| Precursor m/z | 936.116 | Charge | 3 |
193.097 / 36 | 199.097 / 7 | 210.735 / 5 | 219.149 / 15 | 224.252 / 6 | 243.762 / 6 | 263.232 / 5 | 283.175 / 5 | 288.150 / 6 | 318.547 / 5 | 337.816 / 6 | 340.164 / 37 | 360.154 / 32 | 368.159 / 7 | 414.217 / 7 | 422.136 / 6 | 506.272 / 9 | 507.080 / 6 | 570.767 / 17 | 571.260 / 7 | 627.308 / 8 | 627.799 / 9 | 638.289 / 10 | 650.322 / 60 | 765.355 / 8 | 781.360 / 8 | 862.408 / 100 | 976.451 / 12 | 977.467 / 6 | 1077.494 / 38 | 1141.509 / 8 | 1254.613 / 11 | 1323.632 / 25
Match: (+57.02)-YFKPGMPFDLMVFVTNPDGSPAYR, 35%
Explained peaks: [(193.097, "a1"), (283.175, "internal KPG"), (288.150, "b4-18^2"), (340.164, "a2"), (360.154, "internal PFD"), (368.159, "b2"), (414.217, "internal KPGM"), (506.272, "y4"), (570.767, "b9^2"), (627.308, "b10^2"), (650.322, "b5"), (765.355, "y7"), (781.360, "b6"), (862.408, "y8"), (976.451, "y9"), (1077.494, "y10"), (1323.632, "y12")]

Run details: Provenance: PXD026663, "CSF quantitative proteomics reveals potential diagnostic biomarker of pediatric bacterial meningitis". Sample species: Homo sapiens. Sample conditions: material: cerebrospinal fluid. Proteins were cut into peptides with trypsin. MS instrument: Q Exactive. The peak lists were processed by MaxQuant, which moves fragments of known charge to their 1+ m/z.